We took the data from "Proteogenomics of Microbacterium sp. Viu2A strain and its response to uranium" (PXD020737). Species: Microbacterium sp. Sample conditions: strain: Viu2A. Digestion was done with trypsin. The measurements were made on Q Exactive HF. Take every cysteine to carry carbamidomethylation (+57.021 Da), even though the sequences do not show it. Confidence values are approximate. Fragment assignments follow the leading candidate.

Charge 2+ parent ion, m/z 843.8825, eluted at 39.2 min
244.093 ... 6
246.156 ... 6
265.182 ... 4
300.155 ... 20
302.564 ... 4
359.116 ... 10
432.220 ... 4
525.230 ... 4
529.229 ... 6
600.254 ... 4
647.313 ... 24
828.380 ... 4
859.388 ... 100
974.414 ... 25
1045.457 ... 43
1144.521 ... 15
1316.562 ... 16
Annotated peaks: 244.093 is int DAG; 246.156 is y2; 300.155 is b3; 359.116 is int DAGD; 432.220 is y4; 525.230 is b6-H2O; 647.313 is y7; 828.380 is b9; 859.388 is y9; 974.414 is y10; 1045.457 is y11; 1144.521 is y12; 1316.562 is y14
Top candidate: IADAGDVADPDGSAGEAR
Match probability: 0.99
Elemental formula: C67H107N21O30 | Theoretical neutral mass: 1685.7493 Da | Precursor mass error: +0.7 ppm | Share of listed intensity explained: 94% | Bond coverage: 9 of 17 | Stretches of unproven order: I1-D3, G5-D6, P10-D11, G12-A14, G15-E16, A17-R18